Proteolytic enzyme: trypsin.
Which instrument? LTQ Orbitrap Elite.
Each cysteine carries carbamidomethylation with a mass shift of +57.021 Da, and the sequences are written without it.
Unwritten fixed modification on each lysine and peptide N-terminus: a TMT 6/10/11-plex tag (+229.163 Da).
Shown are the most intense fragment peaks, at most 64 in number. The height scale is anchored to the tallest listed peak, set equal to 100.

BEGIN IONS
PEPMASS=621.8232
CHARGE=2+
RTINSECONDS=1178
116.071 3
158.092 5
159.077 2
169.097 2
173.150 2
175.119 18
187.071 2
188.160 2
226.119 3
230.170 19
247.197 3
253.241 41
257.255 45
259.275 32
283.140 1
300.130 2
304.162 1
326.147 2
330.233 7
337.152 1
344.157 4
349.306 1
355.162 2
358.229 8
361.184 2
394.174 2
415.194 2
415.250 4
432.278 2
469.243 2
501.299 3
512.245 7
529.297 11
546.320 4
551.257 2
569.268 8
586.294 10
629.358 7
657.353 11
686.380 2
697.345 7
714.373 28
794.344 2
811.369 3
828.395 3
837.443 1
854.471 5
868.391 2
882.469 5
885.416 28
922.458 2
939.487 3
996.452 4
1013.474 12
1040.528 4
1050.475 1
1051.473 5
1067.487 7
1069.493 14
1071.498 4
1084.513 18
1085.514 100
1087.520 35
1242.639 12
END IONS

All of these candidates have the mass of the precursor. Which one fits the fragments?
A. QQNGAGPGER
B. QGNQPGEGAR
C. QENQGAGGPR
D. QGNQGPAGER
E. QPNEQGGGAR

Chosen: D (QGNQGPAGER). Number of matched b and y ions: 9 for A, 8 for B, 3 for C, 13 for D and 3 for E.

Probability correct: 99%
Fragment assignments: {"y1": 175.12, "y2": 304.16, "y3": 361.18, "y6": 586.29, "y8": 828.40, "y9": 885.42, "b1": 358.23, "b2": 415.25, "b3": 529.30, "b4": 657.35, "b5": 714.37, "b7": 882.47, "b8": 939.49, "y1-17": 158.09, "y3-17": 344.16, "y4-17": 415.19, "y5-17": 512.25, "y6-17": 569.27, "y8-17": 811.37, "y9-17": 868.39, "b5-17": 697.35, "b8-17": 922.46, "a1": 330.23, "a3": 501.30, "a4": 629.36, "a5": 686.38, "a7": 854.47, "prec": 1242.64, "GPA internal": 226.12, "QGP internal": 283.14, "GNQ internal": 300.13, "PAGE internal": 355.16, "tag ion": 230.17}